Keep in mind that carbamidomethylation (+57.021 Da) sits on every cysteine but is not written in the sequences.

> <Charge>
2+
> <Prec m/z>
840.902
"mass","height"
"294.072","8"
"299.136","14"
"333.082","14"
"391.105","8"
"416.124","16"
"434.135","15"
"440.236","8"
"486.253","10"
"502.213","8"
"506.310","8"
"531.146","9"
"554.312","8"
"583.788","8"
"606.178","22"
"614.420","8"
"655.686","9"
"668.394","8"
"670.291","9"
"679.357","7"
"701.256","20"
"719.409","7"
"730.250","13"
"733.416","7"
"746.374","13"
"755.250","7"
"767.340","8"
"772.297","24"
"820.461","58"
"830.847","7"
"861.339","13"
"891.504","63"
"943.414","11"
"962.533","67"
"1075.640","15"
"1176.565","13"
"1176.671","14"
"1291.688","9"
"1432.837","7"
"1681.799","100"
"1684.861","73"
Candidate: GDCGDTLAATQSLLMK (prob. 99%)
Calculated monoisotopic mass: 1679.7859 Da | Intensity explained: 45% | Cleavages seen: 8 of 15 | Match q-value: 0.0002 | From protein: Spectrin alpha chain, erythrocytic 1 (SPTA1, P02549) | Protein's organism: Homo sapiens | Neutral mass: 1679.789 Da | Stretches of unproven order: G1-C3, Q11-K16
Interpreted peaks:
- b3, 333.082
- int CGDT, 434.135
- b6, 606.178
- b7-18, 701.256
- y6, 719.409
- y14-17^2, 746.374
- b8-18, 772.297
- y7, 820.461
- b9, 861.339
- y8, 891.504
- y9, 962.533
- y11, 1176.671
- y12, 1291.688

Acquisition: The biological source of the sample is Homo sapiens. Digestion protease: trypsin. These spectra were measured on timsTOF Pro. Multiply charged fragments may be listed at their singly charged m/z, since the data were charge-deconvoluted.